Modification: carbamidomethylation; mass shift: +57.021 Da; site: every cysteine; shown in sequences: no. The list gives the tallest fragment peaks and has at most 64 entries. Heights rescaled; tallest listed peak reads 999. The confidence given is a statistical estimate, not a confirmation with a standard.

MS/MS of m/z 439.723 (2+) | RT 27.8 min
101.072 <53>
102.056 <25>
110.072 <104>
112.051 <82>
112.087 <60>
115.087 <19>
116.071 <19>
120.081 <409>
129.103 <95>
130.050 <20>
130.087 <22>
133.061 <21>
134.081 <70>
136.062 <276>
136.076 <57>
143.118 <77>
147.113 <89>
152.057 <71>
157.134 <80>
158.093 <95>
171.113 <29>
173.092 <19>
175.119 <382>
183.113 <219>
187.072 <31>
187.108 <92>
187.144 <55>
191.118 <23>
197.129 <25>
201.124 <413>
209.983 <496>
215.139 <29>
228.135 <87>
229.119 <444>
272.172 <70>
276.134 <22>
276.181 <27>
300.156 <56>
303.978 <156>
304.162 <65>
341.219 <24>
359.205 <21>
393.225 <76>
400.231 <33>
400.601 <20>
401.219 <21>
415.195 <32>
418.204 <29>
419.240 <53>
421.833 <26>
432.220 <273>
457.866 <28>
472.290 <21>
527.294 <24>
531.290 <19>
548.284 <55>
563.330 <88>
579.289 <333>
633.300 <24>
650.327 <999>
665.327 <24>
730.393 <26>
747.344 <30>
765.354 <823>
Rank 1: LDAFQER [0.99]
Formula: C38H59N11O13; Explained intensity: 60%; Backbone bonds with an ion: 6 of 6; Protein's organism: Mus musculus; Precursor neutral mass: 877.431 Da; Residues the ladder does not order: none
Peak assignments: 175.119 y1 | 304.162 y2 | 432.220 y3 | 579.289 y4 | 650.327 y5 | 765.354 y6 | 229.119 b2 | 300.156 b3 | 158.093 y1-NH3 | 415.195 y3-NH3 | 633.300 y5-NH3 | 747.344 y6-H2O | 201.124 a2 | 187.072 internal-DA | 276.134 internal-FQ | 101.072 imm. Q | 102.056 imm. E | 112.087 imm. R-NH3 | 120.081 imm. F

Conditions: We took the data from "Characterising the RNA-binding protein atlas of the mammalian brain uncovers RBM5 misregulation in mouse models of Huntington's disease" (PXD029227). The sample comes from Mus musculus. The sample was digested using trypsin. These are HCD spectra.